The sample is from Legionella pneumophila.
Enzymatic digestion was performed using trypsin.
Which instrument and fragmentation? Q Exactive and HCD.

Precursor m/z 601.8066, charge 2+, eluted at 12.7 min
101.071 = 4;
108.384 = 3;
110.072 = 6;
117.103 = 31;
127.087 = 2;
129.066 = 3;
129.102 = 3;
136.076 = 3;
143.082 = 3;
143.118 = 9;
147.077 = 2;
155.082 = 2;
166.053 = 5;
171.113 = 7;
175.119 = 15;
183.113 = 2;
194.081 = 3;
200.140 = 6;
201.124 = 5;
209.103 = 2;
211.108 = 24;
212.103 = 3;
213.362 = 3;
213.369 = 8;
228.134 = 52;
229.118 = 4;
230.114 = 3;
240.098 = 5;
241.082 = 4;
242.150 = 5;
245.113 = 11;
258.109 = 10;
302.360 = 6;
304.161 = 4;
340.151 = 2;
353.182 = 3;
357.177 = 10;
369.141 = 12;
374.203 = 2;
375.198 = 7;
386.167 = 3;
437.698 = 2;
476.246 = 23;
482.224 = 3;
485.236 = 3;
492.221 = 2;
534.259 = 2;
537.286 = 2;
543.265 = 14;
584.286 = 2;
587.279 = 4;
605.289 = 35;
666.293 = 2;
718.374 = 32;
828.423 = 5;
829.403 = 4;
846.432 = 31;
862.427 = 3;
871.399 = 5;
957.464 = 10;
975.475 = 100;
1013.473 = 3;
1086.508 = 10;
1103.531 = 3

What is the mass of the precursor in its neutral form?
The expression (m/z − 1.00728) × 2 evaluates to 1201.599 Da.

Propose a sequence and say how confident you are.
  VQEQLETAER: near certain, 99%

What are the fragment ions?
101.071 (imm Q), 175.119 (y1+), 200.140 (a2+), 211.108 (b2-NH3+), 228.134 (b2+), 230.114 (int(QE-CO)), 240.098 (int(QE-H2O)), 242.150 (int(QL)), 258.109 (int(QE)), 304.161 (y2+), 340.151 (b3-NH3+), 357.177 (b3+), 375.198 (y3+), 386.167 (int(QEQ)), 476.246 (y4+), 485.236 (b4+), 543.265 (y9-H2O++), 587.279 (y5-H2O+), 605.289 (y5+), 718.374 (y6+), 829.403 (y7-NH3+), 846.432 (y7+), 957.464 (y8-H2O+), 975.475 (y8+), 1086.508 (y9-NH3+), 1103.531 (y9+)

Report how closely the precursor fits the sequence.
Theoretical m/z = 601.8042, thus error = +4.0 ppm.